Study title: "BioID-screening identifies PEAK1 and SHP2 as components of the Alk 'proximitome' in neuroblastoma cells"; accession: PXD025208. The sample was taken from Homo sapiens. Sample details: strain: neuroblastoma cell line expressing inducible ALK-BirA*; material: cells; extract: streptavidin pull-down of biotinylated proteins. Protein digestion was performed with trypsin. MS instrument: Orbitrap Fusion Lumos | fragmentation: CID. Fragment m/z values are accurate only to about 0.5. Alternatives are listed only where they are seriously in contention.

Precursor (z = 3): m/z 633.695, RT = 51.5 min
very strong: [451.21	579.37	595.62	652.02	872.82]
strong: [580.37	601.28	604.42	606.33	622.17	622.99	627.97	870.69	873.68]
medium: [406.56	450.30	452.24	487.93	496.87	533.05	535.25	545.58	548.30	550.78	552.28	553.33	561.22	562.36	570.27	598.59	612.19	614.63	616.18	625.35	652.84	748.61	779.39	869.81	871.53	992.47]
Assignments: y1 +K(tmtpro) at 451.21, y2 +Q at 579.37, y4 +SL at 779.39, y8^2 at 625.35, b6 at 992.47, b6^2 at 496.87, b8^2 +QS at 604.42, b9-H2O^2 at 652.02, a3 at 622.17, precursor-H2O^3 at 627.97, y1 13C at 452.24, y2 13C at 580.37
Likeliest peptide: (tmtpro)-EDTQTLQSLQK(tmtpro) (prob. 0.99)
PTMs: a TMTpro tag on the N-terminus and a TMTpro tag on K11; Molecular formula: C69[13C]14H141N17[15N]4O28; Explained intensity: 42%; Backbone bonds with an ion: 6 of 10; Source protein: Nestin (NES, P48681); Position in protein: 620-630; Protein's organism: Homo sapiens; Observed mass: 1898.063 Da; Residues the ladder does not order: E1-T3, Q4-L6